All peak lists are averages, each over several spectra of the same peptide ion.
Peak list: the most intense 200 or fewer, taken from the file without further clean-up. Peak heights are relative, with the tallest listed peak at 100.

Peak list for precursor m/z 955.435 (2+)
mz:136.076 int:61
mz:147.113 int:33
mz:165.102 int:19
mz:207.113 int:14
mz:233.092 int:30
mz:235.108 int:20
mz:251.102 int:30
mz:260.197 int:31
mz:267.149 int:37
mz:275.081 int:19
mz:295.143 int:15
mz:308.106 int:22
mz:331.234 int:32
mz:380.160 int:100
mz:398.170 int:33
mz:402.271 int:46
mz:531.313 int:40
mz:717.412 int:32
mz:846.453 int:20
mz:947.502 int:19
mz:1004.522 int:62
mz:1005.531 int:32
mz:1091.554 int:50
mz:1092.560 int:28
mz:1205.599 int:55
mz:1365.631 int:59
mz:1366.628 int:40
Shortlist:
1. YSFFC[Carbamidomethyl]NSGTESVEAALK (near certain, 99%)
Molecular formula: C84H124N20O29S; Theoretical neutral mass: 1908.8564 Da; Intensity explained: 98%; From protein: Putrescine aminotransferase (patA, P42588); Protein positions: 143-159; Stretches of unproven order: Y1-S2, S11-V12
Peaks accounted for: 136.076 imm(Y), 147.113 y1+, 207.113 internal SF-CO, 233.092 b2-H2O+, 235.108 internal SF, 251.102 b2+, 260.197 y2+, 267.149 internal FF-CO, 275.081 internal C[Carbamidomethyl]N, 295.143 internal FF, 308.106 internal FC[Carbamidomethyl], 331.234 y3+, 380.160 b3-H2O+, 398.170 b3+, 402.271 y4+, 531.313 y5+, 717.412 y7+, 846.453 y8+, 947.502 y9+, 1004.522 y10+, 1005.531 y10+ isotope, 1091.554 y11+, 1092.560 y11+ isotope, 1205.599 y12+, 1365.631 y13+, 1366.628 y13+ isotope

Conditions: The biological source of the sample is Escherichia coli. Fragmentation was carried out by HCD.